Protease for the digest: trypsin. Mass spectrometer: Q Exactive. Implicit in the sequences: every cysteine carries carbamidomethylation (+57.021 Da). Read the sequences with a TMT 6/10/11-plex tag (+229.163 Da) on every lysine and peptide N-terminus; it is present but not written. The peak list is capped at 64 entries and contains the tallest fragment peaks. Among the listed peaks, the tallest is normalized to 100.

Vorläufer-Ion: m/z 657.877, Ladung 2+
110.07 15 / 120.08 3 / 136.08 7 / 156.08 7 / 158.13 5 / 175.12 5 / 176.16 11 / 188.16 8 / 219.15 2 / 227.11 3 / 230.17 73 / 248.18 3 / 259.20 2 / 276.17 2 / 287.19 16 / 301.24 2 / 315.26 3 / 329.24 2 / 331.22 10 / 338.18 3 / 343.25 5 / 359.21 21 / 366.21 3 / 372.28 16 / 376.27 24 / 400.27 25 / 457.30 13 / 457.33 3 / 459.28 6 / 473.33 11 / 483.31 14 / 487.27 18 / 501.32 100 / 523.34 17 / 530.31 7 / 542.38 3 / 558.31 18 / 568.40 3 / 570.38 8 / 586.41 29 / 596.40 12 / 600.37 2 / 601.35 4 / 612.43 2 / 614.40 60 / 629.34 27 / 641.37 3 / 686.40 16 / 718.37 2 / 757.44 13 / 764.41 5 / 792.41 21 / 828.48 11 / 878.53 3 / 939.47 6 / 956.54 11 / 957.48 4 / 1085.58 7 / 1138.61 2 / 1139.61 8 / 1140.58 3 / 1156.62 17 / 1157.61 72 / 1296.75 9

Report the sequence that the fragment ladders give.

With m/z 657.877 and charge 2+, the precursor has a neutral mass of 1313.739 Da.

From a start of water plus a proton (19.018), the y ions read from the C-terminal end:
y1 376.27: +357.25 = K(+229.16)
y2 523.34: +147.07 = F
y3 686.40: +163.06 = Y
y4 757.44: +71.04 = A
y5 828.48: +71.04 = A
y6 956.54: +128.06 = Q
From the end of the y ladder to the whole peptide (MH+): 358.21 = E with the terminal +229.16

The b series goes from the N-terminus, and its starting value is a proton (1.007):
b1 359.21: +358.20 = E with the terminal +229.16
b2 487.27: +128.06 = Q
b3 558.31: +71.04 = A
b4 629.34: +71.03 = A
b5 792.41: +163.07 = Y
b6 939.47: +147.06 = F
How far from the last b ion to MH+ minus water? 357.27 = K(+229.16)

The matched peptide reads EQAAYFK and has a calculated mass of 1313.739 Da.

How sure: confident
Ion assignments:
m/z 230.17: tag ion
m/z 629.34: b4
m/z 376.27: y1
m/z 792.41: b5
m/z 359.21: b1
m/z 487.27: b2
m/z 558.31: b3
m/z 523.34: y2
m/z 686.40: y3
m/z 757.44: y4
m/z 828.48: y5
m/z 956.54: y6
m/z 331.22: a1
m/z 136.08: Imm-Y
m/z 530.31: a3
m/z 459.28: a2
m/z 939.47: b6
m/z 764.41: a5
m/z 601.35: a4
m/z 120.08: Imm-F